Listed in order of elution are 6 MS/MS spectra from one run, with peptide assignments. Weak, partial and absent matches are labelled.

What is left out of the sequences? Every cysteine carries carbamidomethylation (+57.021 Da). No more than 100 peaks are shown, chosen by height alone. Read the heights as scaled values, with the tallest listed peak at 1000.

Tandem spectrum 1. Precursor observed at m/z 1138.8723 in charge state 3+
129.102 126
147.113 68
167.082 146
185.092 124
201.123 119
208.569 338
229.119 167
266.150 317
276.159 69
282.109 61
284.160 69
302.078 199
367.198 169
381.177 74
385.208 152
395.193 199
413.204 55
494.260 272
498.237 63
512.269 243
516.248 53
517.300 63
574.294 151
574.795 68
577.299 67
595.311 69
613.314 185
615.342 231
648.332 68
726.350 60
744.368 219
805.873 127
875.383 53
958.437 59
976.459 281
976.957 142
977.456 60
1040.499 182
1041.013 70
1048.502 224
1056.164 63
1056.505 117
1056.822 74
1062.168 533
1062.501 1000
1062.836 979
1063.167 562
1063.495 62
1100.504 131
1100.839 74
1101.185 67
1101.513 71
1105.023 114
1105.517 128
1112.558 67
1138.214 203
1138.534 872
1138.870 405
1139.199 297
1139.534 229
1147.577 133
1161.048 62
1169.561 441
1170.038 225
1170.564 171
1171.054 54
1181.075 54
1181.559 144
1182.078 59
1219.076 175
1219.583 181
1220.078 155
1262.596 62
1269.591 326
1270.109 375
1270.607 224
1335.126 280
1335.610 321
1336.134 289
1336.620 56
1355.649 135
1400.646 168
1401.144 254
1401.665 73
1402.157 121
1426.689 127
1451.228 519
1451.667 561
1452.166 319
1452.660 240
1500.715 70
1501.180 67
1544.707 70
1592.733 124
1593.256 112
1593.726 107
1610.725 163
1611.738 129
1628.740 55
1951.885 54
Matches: {"IDPSVTMMTVEEKPDVTYNDVGGCKEQIEK isolated at M+2": "99%"}
Peaks accounted for: y1-18 129.102, y1 147.113, internal PS-18 167.082, internal PS 185.092, a2 201.123, b2 229.119, internal PSV-18 266.150, y2 276.159, internal PSV 284.160, a4 385.208, b4-18 395.193, b4 413.204, b5-18 494.260, b5 512.269, y9-17^2 516.248, y4 517.300, y10^2 574.294, y10^2 M+1 574.795, b6-18 595.311, b6 613.314, b7-18 726.350, b7 744.368, b8 875.383, b9-18 958.437, b9 976.459, b9 M+1 977.456, y18^2 1040.499, y9 1048.502, y28^3 1062.168, y28^3 M+1 1062.501, y28^3 M+2 1062.836, y28^3 M+3 1063.167, y29^3 1100.504, y29^3 M+1 1100.839, y19^2 1105.023, y19^2 M+1 1105.517, y10 1147.577, y20-17^2 1161.048, y20^2 1169.561, y21^2 1219.076, y21^2 M+1 1219.583, y21^2 M+2 1220.078, y11 1262.596, y22^2 1269.591, y23^2 1335.126, y24^2 1400.646, y24^2 M+1 1401.144, y26^2 1500.715, y28^2 1592.733, y17 1951.885

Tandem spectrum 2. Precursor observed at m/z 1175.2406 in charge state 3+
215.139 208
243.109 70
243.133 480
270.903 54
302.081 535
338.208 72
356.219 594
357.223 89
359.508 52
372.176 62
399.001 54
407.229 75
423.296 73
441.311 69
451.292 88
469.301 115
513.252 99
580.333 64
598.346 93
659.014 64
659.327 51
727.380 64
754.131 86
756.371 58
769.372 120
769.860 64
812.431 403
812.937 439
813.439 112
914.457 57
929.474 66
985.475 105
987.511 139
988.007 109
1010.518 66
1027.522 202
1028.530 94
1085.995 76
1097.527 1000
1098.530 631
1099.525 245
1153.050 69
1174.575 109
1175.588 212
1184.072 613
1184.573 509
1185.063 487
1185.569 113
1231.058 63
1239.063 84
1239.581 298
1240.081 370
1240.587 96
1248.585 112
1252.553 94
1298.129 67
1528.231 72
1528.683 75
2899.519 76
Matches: {"EILIEESNVQPVNSPVTVCGDIHGQFHDLM(ox)K isolated at M+2": "70%", "EILIEESNVQ(deam)PVNSPVTVCGDIHGQFHDLM(ox)K isolated at M+1": "15%"}
The 1 Da shift has two readings: isotope or deamidation.
Peaks accounted for (best match): a2 215.139, b2 243.133, b3-18 338.208, b3 356.219, b3 M+1 357.223, internal IEE 372.176, y3 407.229, b4-18 451.292, b4 469.301, b5-18 580.333, b5 598.346, y5 659.327, b6 727.380, y17^2 985.475, b9-17 1010.518, b9 1027.522, b9 M+1 1028.530, y19^2 1085.995, precursor^3 1174.575, y21^2 1184.072, y21^2 M+1 1184.573, y22-18^2 1239.063, y22-17^2 1239.581, y22-17^2 M+1 1240.081, y22-17^2 M+2 1240.587

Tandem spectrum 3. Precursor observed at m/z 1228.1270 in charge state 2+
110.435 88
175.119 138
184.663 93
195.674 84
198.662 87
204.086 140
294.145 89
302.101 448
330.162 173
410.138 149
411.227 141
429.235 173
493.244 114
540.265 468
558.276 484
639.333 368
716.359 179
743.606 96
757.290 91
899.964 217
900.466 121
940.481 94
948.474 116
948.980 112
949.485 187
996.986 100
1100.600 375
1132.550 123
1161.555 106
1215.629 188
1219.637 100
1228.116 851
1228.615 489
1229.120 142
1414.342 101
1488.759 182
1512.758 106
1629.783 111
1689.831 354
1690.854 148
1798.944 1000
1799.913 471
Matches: {"ETVVEVPNVSWN(deam)DIGGLENVKR": "90%"}
Peaks accounted for: y1 175.119, b3 330.162, b4-18 411.227, b4 429.235, b5-18 540.265, b5 558.276, b6-18 639.333, y16^2 899.964, y16^2 M+1 900.466, y17-18^2 940.481, y17^2 949.485, y10 1100.600, b21-17^2 1132.550, y11 1215.629, precursor-17^2 1219.637, y13 1488.759, y16 1798.944

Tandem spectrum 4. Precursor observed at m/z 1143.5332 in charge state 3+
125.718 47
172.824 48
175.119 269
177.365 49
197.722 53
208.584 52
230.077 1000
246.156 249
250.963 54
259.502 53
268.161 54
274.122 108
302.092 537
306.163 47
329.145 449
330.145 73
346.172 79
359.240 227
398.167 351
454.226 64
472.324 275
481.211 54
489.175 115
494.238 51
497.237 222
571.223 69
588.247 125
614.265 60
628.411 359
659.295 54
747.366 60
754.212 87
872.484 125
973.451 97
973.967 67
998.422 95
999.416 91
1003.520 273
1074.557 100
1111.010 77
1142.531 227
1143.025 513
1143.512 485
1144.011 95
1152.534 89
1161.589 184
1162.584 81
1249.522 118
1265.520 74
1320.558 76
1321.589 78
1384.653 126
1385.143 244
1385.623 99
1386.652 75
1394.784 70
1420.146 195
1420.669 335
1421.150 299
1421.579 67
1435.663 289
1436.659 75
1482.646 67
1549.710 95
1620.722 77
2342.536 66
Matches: {"DNVCVAGDALHPMTPDIGQGGCSAMEDGVILAR isolated at M+2": "90%"}
Peaks accounted for: y1 175.119, b2 230.077, y2 246.156, b3 329.145, internal PMT 330.145, y3 359.240, y4 472.324, b4 489.175, b5-17 571.223, b5 588.247, y6 628.411, y8 872.484, y19^2 973.451, b10-17 998.422, y9 1003.520, y10 1074.557, y11 1161.589, y11 M+1 1162.584, y27^2 1384.653, y28^2 1420.146, y14 1435.663, y14 M+1 1436.659, y30^2 1549.710, y16 1620.722

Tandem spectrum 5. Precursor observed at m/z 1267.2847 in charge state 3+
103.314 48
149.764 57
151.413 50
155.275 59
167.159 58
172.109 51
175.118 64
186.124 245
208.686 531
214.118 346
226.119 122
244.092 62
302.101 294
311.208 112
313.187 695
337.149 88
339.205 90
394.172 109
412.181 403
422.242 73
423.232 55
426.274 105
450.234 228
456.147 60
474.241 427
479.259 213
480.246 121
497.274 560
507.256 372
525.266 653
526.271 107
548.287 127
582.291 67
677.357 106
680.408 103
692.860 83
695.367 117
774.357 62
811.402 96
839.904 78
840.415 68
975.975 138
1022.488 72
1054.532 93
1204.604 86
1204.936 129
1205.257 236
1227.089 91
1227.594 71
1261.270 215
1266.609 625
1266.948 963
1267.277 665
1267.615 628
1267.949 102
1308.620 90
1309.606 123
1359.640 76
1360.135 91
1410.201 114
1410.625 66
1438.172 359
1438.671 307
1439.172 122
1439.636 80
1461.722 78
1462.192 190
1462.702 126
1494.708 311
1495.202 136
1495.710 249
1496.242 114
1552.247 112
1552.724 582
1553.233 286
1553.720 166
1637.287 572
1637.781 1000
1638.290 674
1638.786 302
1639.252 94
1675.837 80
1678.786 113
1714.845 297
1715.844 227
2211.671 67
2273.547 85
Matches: {"GEGPAIGIDLGTTYSCVGVWQHDRVEIIANDQGNR isolated at M+2": "90%"}
Peaks accounted for: y1 175.118, internal GPA 226.119, b3 244.092, b5-18 394.172, b5 412.181, y4 474.241, a6 497.274, b6-18 507.256, b6 525.266, b6 M+1 526.271, b7 582.291, b8-18 677.357, y12^2 692.860, b8 695.367, y16^2 975.975, y21^2 1227.089, y21^2 M+1 1227.594, precursor^3 1266.609, precursor^3 M+1 1266.948, precursor^3 M+2 1267.277, precursor^3 M+3 1267.615, y22^2 1308.620, y25^2 1438.172, y25^2 M+1 1438.671, y25^2 M+2 1439.172, y26^2 1494.708, y26^2 M+1 1495.202, y26^2 M+2 1495.710, y27^2 1552.247, y29^2 1637.287, y29^2 M+1 1637.781, y29^2 M+2 1638.290, y29^2 M+3 1638.786

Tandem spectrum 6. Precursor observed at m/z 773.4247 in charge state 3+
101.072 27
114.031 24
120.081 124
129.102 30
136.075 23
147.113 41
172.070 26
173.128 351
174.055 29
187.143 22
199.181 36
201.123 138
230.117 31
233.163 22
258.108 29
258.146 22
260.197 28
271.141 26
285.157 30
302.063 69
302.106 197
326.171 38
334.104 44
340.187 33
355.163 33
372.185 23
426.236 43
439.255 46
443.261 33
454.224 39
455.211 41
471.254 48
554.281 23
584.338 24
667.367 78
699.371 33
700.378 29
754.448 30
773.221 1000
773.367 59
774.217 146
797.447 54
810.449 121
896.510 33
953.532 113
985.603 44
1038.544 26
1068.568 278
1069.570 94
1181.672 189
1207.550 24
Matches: {"SLGNVIDPLEVIN(deam)GVTLEGLHK": "98%"}
Peaks accounted for: y1-18 129.102, y1 147.113, internal GN 172.070, a2 173.128, b2 201.123, b3 258.146, internal GNV 271.141, internal LGN 285.157, internal IDP 326.171, y6-17^2 340.187, b4-17 355.163, b4 372.185, internal IDPL 439.255, a5 443.261, b5-17 454.224, internal DPLE 455.211, b5 471.254, b6 584.338, internal PLEVIN(deam) 667.367, b7 699.371, b7 M+1 700.378, y7 797.447, y15^2 810.449, y8 896.510, y9 953.532, b10 1038.544, y10 1068.568, y10 M+1 1069.570

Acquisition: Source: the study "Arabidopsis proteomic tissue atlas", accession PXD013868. This sample is of Arabidopsis thaliana origin. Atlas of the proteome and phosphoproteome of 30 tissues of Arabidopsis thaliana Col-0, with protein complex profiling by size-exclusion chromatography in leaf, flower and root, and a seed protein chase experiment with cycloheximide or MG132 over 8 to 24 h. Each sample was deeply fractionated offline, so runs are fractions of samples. Proteins were digested with trypsin. The instrument was Q Exactive HF, and the fragmentation method was HCD.